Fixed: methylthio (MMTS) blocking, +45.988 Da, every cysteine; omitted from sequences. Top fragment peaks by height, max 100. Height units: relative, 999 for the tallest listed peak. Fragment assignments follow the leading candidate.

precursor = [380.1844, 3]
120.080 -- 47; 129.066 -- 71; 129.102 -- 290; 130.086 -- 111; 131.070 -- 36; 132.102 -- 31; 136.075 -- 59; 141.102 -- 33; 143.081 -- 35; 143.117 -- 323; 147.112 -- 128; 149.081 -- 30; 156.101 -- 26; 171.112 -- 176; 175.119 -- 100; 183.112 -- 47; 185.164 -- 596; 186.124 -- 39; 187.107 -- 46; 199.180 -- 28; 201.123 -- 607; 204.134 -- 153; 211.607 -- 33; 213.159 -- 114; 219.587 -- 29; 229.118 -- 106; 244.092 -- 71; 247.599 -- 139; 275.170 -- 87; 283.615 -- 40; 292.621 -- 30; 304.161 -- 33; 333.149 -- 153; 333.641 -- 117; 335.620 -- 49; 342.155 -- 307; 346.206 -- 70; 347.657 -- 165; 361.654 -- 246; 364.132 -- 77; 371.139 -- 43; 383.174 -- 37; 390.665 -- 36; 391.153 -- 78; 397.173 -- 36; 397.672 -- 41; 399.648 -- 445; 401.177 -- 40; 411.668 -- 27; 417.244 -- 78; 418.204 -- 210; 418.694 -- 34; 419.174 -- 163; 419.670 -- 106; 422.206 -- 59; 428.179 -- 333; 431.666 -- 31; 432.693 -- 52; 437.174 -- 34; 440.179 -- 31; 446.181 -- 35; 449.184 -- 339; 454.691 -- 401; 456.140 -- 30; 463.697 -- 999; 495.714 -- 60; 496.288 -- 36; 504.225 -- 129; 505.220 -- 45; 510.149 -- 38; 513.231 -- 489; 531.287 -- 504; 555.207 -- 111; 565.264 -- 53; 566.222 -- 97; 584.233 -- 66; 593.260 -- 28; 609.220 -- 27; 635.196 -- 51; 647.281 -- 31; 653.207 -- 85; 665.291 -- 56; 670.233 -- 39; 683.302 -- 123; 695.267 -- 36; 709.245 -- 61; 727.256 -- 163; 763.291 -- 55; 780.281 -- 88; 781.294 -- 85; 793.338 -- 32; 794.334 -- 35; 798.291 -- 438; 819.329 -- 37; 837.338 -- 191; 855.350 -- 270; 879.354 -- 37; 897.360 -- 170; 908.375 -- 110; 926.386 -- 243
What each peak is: {"internal AG": 129.066, "y1-H2O": 129.102, "y1-NH3": 130.086, "internal AA": 143.081, "internal VA-CO": 143.117, "y1": 147.112, "internal VA": 171.112, "a2": 185.164, "y2-H2O": 186.124, "y2-NH3": 187.107, "y2": 204.134, "b2": 213.159, "internal AGD": 244.092, "y3": 275.170, "y6-H2O(2+)": 283.615, "y6(2+)": 292.621, "y7-H2O(2+)": 333.149, "y7-NH3(2+)": 333.641, "y7(2+)": 342.155, "y4": 346.206, "y8-H2O(2+)": 390.665, "y8-NH3(2+)": 391.153, "y5": 417.244, "y9-H2O(2+)": 419.174, "y9-NH3(2+)": 419.670, "y9(2+)": 428.179, "y10-H2O(2+)": 454.691, "y10(2+)": 463.697, "y11-H2O(2+)": 504.225, "y11(2+)": 513.231, "y6-H2O": 566.222, "y6": 584.233, "y7-H2O": 665.291, "y7": 683.302, "b8": 793.338, "y9-H2O": 837.338, "y9": 855.350, "y10-H2O": 908.375, "y10": 926.386}
Ranking:
#1 IVAGDVEAAAGK with a calcium ion in place of two protons (+37.947 Da) (unlocalised) (confidence 0.90)

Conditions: Sample from Marchantia polymorpha. The proteins underwent trypsin digestion. The measurements used Orbitrap Exploris 480 as the mass spectrometer and HCD for fragmentation.